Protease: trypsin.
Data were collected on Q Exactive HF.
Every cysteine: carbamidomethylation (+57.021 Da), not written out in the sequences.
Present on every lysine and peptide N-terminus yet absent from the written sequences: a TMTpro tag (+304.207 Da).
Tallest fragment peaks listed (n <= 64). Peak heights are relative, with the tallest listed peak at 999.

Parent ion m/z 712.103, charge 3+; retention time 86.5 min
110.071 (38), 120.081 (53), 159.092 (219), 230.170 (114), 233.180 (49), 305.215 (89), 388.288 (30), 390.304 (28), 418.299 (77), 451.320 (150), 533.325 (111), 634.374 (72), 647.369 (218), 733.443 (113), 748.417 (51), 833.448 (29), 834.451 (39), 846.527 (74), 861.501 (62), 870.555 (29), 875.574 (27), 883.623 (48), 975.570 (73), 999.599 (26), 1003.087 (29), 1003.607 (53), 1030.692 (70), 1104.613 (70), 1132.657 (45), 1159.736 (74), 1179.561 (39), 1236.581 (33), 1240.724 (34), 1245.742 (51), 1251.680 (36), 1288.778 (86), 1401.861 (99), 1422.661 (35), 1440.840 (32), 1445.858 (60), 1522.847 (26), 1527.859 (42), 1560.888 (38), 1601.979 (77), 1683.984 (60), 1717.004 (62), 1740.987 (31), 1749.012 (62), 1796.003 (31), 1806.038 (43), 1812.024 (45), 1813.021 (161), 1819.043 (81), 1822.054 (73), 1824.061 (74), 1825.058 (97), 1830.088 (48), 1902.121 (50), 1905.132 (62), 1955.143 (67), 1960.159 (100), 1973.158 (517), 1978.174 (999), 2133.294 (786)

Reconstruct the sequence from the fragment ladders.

In neutral form, the 3+ precursor at m/z 712.103 has a mass of 2133.287 Da.

y series, read from the C-terminus, beginning at water plus a proton (19.018):
y1 451.320: +432.302 = K(+304.21)
y2 883.623: +432.303 = K(+304.21)
y3 1030.692: +147.069 = F
y4 1159.736: +129.044 = E
y5 1288.778: +129.042 = E
y6 1401.861: +113.083 = L/I
y8 1601.979: +200.118 = a gap that fits L/I + S, or T + V (order open)
y9 1717.004: +115.025 = D
Remainder from the last y ion to MH+: 417.29 = L/I with the terminal +304.21

b ladder as read from the N-terminus, with a proton (1.007) as the base:
b1 418.299: +417.292 = L/I with the terminal +304.21
b2 533.325: +115.026 = D
b3 634.374: +101.049 = T
b4 733.443: +99.069 = V
b5 846.527: +113.084 = L/I
b6 975.570: +129.043 = E
b7 1104.613: +129.043 = E
b8 1251.680: +147.067 = F
b9 1683.984: +432.304 = K(+304.21)
Delta (MH+ - H2O - last b): 432.30 = K(+304.21)

The match is LDTVLEEFKK (calculated mass 2133.287 Da). Caveat: nothing in these steps tells L from I.

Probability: 99%
Labelled peaks: Imm-F = 120.081 | intact tag = 305.215 | a1 = 390.304 | b1 = 418.299 | y1 = 451.320 | b2 = 533.325 | b3 = 634.374 | b4 = 733.443 | b5 = 846.527 | y2 = 883.623 | b6 = 975.570 | y3 = 1030.692 | b7 = 1104.613 | y4 = 1159.736 | b8 = 1251.680 | y5 = 1288.778 | y6 = 1401.861 | y8 = 1601.979 | b9 = 1683.984 | y9 = 1717.004